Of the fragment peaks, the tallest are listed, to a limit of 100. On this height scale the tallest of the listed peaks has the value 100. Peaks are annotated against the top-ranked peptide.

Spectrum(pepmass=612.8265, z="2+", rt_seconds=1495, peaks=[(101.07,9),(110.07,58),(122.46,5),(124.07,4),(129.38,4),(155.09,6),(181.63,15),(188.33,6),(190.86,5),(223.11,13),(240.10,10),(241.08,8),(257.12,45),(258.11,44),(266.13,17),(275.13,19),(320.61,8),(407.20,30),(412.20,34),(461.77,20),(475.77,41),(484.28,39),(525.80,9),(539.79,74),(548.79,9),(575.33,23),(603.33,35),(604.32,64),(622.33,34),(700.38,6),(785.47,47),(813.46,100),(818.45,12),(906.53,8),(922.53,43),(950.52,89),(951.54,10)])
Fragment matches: y2 +QQ (275.13), y3 +H (412.20), y5 +PL (622.33), y7 +PV (818.45), b3 +SYR (407.20), b5 +PV (603.33), b6 +P (700.38), b7 +L (813.46), b8 +H (950.52), b8++ (475.77), b9++ +Q (539.79), y2-H2O (257.12), y2-NH3 (258.11), a2 (223.11), a5 (575.33), a7 (785.47), a8 (922.53), precursor-NH3++ (604.32), internal HQ (266.13), imm Q (101.07), imm H (110.07)
Leading candidate: SYRPVPLHQQ
Estimated probability: 0.99
Competing matches: nothing close
PTMs: none | Calculated monoisotopic mass: 1223.6411 Da | Mass error: -2.2 ppm | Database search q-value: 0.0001 | Termini: one end was not made by the enzyme | Residues the ladder does not order: S1-R3, P4-V5

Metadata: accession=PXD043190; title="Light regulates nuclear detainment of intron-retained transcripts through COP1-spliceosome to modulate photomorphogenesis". Sample from Arabidopsis thaliana. The sample: genotype: DCS3 overexpression (HA tag); treatment: immunoprecipitation bait DCS3 (HA tag). Proteins were proteolysed with trypsin. Measured on Orbitrap Fusion (HCD).